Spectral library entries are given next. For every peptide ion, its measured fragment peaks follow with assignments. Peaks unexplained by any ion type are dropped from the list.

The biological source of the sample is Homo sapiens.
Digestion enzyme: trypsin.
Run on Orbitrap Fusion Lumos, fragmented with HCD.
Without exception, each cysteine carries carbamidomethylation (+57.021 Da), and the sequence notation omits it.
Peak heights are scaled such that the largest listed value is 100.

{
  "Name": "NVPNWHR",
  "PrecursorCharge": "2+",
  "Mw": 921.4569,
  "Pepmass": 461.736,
  "Mz": [110.071, 112.087, 175.118, 184.108, 186.123, 212.102, 214.118, 312.177, 346.666, 355.180, 498.260, 595.277, 612.299, 692.325, 709.350],
  "I": [4, 2, 16, 2, 76, 6, 6, 4, 5, 33, 20, 3, 16, 5, 100],
  "label": ["H immonium", "R-NH3 immonium", "y1+", "internal PN-CO", "a2+", "internal PN", "b2+", "y2+", "y5-NH3++", "y5++", "y3+", "y4-NH3+", "y4+", "y5-NH3+", "y5+"]
}
Match confidence: 99%

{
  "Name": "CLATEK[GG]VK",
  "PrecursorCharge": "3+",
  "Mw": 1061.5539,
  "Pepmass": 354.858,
  "Mz": [102.054, 129.102, 130.086, 133.043, 147.112, 228.170, 246.127, 246.181, 256.114, 274.122, 327.147, 345.159, 428.197, 446.206, 488.319, 599.348, 617.365, 718.404],
  "I": [13, 28, 20, 22, 27, 4, 100, 23, 2, 31, 3, 23, 6, 3, 12, 4, 6, 3],
  "label": ["E immonium", "y1-H2O+", "y1-NH3+", "a1+", "y1+", "y2-H2O+", "a2+", "y2+", "b2-H2O+", "b2+", "b3-H2O+", "b3+", "b4-H2O+", "b4+", "y3+", "y4-H2O+", "y4+", "y5+"]
}
Match confidence: 99%